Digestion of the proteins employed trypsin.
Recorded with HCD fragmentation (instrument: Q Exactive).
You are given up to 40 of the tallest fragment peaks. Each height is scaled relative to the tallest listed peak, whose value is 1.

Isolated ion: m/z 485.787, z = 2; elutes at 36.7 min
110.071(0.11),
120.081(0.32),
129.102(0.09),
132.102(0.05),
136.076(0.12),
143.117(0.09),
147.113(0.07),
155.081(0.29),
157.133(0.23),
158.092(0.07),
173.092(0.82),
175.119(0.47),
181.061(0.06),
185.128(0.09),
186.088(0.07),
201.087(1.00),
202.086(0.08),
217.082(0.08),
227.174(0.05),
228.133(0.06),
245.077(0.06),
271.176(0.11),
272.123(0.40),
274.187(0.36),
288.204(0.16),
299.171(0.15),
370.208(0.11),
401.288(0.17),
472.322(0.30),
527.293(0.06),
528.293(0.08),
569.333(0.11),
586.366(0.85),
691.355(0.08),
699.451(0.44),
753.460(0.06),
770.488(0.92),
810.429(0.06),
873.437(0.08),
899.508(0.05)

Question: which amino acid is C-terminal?
R, arginine.

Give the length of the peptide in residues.
Residues: 9.

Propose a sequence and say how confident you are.
- AEALNAILR (firm, 99%)

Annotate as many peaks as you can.
| m/z | ion |
|---|---|
| 157.133 | internal AL-28 |
| 158.092 | y1-17 |
| 173.092 | a2 |
| 175.119 | y1 |
| 185.128 | internal AL |
| 186.088 | internal NA |
| 201.087 | b2 |
| 227.174 | internal IL |
| 228.133 | internal LN |
| 271.176 | y2-17 |
| 272.123 | b3 |
| 288.204 | y2 |
| 299.171 | internal ALN |
| 370.208 | internal ALNA |
| 401.288 | y3 |
| 472.322 | y4 |
| 586.366 | y5 |
| 699.451 | y6 |
| 753.460 | y7-17 |
| 770.488 | y7 |

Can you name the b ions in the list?
b2 and b3.